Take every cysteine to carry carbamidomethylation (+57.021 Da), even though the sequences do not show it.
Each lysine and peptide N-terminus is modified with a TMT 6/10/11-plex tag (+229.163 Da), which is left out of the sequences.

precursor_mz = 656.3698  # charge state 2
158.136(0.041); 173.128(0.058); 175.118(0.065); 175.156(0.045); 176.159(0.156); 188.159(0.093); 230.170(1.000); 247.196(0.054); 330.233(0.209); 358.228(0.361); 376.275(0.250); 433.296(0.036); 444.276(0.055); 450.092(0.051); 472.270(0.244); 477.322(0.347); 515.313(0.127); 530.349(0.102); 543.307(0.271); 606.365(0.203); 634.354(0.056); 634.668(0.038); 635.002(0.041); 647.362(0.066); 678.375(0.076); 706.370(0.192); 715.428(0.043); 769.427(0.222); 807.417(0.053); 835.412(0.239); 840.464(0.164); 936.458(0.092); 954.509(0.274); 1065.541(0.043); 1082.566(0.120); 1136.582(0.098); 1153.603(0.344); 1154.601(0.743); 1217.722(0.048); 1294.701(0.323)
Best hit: QNAYETK
Confidence: 0.99
Lower-ranked matches: none found
Chemical formula: C52[13C]8H96N12[15N]2O18; Theoretical neutral mass: 1310.7236 Da; Precursor error: +1.1 ppm; Share of listed intensity explained: 63%; Backbone bonds with an ion: 6 of 6; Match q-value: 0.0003
Fragment matches: y(1) at 376.275, y(2) at 477.322, y(3) at 606.365, y(4) at 769.427, y(5) at 840.464, y(6) at 954.509, b(1) at 358.228, b(2) at 472.270, b(3) at 543.307, b(4) at 706.370, b(5) at 835.412, b(6) at 936.458, a(1) at 330.233, a(2) at 444.276, a(3) at 515.313, a(4) at 678.375, a(5) at 807.417, precursor-H2O^2+ at 647.362, whole tag at 230.170

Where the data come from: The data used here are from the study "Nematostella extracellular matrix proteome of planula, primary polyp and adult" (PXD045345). Sample: Nematostella vectensis. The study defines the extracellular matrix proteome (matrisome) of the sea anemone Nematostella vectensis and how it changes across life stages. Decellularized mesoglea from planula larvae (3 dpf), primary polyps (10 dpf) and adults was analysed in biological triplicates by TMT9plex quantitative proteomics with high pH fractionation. Conditions of this sample: material: decellularized mesoglea (extracellular matrix). Enzymatic digestion was performed using trypsin. Data acquired on Q Exactive.